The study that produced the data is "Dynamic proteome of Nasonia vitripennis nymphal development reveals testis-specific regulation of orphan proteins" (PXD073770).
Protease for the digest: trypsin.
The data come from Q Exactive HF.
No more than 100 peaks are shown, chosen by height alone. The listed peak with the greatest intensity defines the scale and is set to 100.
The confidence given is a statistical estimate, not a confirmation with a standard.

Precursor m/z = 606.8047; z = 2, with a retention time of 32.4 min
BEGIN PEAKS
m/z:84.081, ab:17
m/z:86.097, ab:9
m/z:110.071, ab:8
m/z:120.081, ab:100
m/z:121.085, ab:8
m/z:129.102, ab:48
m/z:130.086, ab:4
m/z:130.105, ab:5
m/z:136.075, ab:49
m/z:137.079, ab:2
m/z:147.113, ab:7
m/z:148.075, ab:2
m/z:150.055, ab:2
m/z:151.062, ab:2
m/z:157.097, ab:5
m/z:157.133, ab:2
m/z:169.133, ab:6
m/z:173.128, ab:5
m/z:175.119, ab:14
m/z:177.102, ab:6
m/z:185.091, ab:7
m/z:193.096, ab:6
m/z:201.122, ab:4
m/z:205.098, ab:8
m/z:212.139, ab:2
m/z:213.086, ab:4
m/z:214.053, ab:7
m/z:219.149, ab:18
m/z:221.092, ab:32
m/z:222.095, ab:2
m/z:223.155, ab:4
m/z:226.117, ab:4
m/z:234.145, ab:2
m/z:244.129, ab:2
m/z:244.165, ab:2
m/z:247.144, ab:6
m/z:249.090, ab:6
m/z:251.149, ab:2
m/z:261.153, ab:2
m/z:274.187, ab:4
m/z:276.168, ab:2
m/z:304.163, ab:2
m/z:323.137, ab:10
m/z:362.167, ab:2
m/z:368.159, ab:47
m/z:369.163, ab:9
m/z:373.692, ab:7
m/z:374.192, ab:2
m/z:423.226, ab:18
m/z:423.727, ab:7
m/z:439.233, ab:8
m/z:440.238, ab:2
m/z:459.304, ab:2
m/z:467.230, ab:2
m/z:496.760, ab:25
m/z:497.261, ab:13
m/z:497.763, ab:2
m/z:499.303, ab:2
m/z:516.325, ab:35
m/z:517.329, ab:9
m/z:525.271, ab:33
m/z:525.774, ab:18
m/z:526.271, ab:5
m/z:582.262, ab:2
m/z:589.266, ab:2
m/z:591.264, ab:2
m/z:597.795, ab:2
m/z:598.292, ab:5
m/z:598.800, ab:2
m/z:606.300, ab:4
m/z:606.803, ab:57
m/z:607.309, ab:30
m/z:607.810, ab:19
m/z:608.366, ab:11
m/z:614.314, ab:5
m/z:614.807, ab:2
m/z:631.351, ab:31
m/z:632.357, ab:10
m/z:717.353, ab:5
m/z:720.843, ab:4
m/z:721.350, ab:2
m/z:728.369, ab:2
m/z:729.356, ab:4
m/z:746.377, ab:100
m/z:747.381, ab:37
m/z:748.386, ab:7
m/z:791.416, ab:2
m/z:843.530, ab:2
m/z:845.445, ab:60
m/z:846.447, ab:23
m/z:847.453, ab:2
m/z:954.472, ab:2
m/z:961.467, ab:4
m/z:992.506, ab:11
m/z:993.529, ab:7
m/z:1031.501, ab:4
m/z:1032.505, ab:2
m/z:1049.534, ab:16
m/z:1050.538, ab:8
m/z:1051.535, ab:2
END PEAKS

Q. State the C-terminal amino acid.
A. R (arginine).

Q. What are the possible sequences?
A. YGFVDDGGKVR
Estimated confidence: secure

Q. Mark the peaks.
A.
* 84.081 = imm. K-NH3
* 120.081 = imm. F
* 121.085 = imm. F iso1
* 136.075 = imm. Y
* 137.079 = imm. Y iso1
* 175.119 = y1
* 177.102 = int GF-CO
* 193.096 = a2
* 205.098 = int GF
* 219.149 = int FV-CO
* 221.092 = b2
* 222.095 = b2 iso1
* 247.144 = int FV
* 274.187 = y2
* 304.163 = int GFV
* 362.167 = int FVD
* 368.159 = b3
* 369.163 = b3 iso1
* 373.692 = y7(2+)
* 374.192 = y7(2+) iso1
* 423.226 = y8(2+)
* 423.727 = y8(2+) iso1
* 439.233 = a4
* 440.238 = a4 iso1
* 459.304 = y4
* 467.230 = b4
* 496.760 = y9(2+)
* 497.261 = y9(2+) iso1
* 497.763 = y9(2+) iso2
* 499.303 = y5-NH3
* 516.325 = y5
* 517.329 = y5 iso1
* 525.271 = y10(2+)
* 525.774 = y10(2+) iso1
* 526.271 = y10(2+) iso2
* 597.795 = precursor-H2O(2+)
* 598.292 = precursor-NH3(2+)
* 606.803 = precursor(2+)
* 607.309 = precursor(2+) iso1
* 607.810 = precursor(2+) iso2
* 631.351 = y6
* 632.357 = y6 iso1
* 728.369 = y7-H2O
* 729.356 = y7-NH3
* 746.377 = y7
* 747.381 = y7 iso1
* 748.386 = y7 iso2
* 845.445 = y8
* 846.447 = y8 iso1
* 847.453 = y8 iso2
* 992.506 = y9
* 1049.534 = y10
* 1050.538 = y10 iso1
* 1051.535 = y10 iso2

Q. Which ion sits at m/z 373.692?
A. The peak at m/z 373.692 belongs to y7(2+), i.e. the last 7 residues (DDGGKVR), charge 2+.

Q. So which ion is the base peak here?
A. Ion y7 is the peak at m/z 746.377: the last 7 residues (DDGGKVR), charge 1+.

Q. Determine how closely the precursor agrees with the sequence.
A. We calculate m/z 606.8040, so the error is +1.1 ppm.

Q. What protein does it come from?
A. Uncharacterized protein (A0A7M7HIP3), residues 116 to 126; the same sequence is also encoded elsewhere (other genes: 3).